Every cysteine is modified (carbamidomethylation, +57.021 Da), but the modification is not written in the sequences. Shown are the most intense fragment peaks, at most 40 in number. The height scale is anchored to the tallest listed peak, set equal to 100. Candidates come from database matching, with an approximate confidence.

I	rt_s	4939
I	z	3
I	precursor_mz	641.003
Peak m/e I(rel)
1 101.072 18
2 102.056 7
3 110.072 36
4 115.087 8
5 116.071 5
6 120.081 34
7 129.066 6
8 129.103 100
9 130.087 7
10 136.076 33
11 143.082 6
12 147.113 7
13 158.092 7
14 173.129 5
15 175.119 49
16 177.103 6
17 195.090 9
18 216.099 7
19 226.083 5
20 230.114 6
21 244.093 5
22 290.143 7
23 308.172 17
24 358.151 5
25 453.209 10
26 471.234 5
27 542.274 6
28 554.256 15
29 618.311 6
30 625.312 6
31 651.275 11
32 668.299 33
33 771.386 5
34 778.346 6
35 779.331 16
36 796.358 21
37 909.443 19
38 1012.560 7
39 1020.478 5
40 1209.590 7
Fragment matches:
y_1: 175.119
y_2: 290.143
y_3: 453.209
y_4: 554.256
y_5: 668.299
y_6: 796.358
y_7: 909.443
y_10: 1209.590
b_9: 1012.560
y_1-NH3: 158.092
y_5-NH3: 651.275
y_6-H2O: 778.346
y_6-NH3: 779.331
y_8-NH3: 1020.478
NT internal: 216.099
TQ internal: 230.114
LGH internal: 308.172
GHY internal: 358.151
LGHY internal: 471.234
immonium Q: 101.072
immonium H: 110.072
immonium Y: 136.076
First choice: IKLGHYATQLQNTYDR
Reliability: 0.98
Calculated monoisotopic mass: 1919.9854 Da; Explained intensity: 60%; Bonds covered: 8 of 15; Protein: Signal transducer and activator of transcription 5B (STAT5B, P51692); Taxon: Homo sapiens; Measured neutral mass: 1919.987 Da

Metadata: Species: Homo sapiens. Sample details: material: peripheral blood mononuclear cells; treatment: untreated control; extract: cytoplasmic proteins; method: LC-MS/MS, Q Exactive. Protein digestion was performed with trypsin. The spectra were recorded with HCD fragmentation.